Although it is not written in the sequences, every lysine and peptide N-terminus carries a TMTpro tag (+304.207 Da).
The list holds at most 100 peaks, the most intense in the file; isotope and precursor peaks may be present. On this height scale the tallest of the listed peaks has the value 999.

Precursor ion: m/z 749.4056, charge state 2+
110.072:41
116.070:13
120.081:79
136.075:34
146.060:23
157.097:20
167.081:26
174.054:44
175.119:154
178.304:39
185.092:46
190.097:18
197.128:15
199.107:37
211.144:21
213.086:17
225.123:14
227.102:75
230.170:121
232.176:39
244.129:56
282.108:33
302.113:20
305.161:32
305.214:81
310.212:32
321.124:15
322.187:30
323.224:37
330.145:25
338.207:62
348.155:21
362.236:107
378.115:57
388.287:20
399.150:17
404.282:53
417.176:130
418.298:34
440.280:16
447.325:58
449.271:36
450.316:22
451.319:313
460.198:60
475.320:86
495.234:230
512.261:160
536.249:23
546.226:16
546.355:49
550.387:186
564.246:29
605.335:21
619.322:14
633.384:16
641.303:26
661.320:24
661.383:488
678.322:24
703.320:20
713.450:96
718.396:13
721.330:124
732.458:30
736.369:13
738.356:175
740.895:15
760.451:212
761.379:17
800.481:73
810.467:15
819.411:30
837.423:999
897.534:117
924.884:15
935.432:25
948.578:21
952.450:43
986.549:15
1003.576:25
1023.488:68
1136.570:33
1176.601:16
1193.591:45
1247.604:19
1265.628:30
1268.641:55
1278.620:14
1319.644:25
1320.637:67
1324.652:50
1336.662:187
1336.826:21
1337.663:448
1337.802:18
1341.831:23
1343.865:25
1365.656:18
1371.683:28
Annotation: 175.12 y1 +R, 322.19 y2 +F, 512.26 y3 +W[Trp->Kynurenin], 641.30 y4 +E, 738.36 y5 +P, 837.42 y6 +V, 952.45 y7 +D, 1023.49 y8 +A, 1136.57 y9 +I, 362.24 b1 +G, 475.32 b2 +I, 546.36 b3 +A, 661.38 b4 +D, 760.45 b5 +V, 986.55 b7 +PE, 305.16 y2-NH3, 495.23 y3-NH3, 721.33 y5-NH3, 819.41 y6-H2O, 935.43 y7-NH3, 447.33 a2, 633.38 a4, 732.46 a5, 740.90 parent-NH3^2, 197.13 VP internal, 199.11 PE-CO internal, 227.10 PE internal, 417.18 PEW[Trp->Kynurenin] internal, 564.25 PEW[Trp->Kynurenin]F internal, 120.08 imm. F, 305.21 tag ion
Top hit: GIADVPEW[Trp->Kynurenin]FR, 90%
Modified residues: oxidation to kynurenine on W8
Elemental formula: C63[13C]7H105N15[15N]2O19
Intensity explained: 53%
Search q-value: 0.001
Protein: Acetoacetyl-CoA synthetase (Aacs, Q9D2R0)
Protein's organism: Mus musculus
Observed mass: 1496.797 Da
Residues the ladder does not order: none

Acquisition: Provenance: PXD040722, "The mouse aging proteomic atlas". The sample was taken from Mus musculus. Recorded for this sample: strain: C57BL/6J; genotype: wild type; mixed in run: ages 6, 15, 24 and 30 months. Proteolysis: trypsin. The peptides were measured on Orbitrap Fusion Lumos.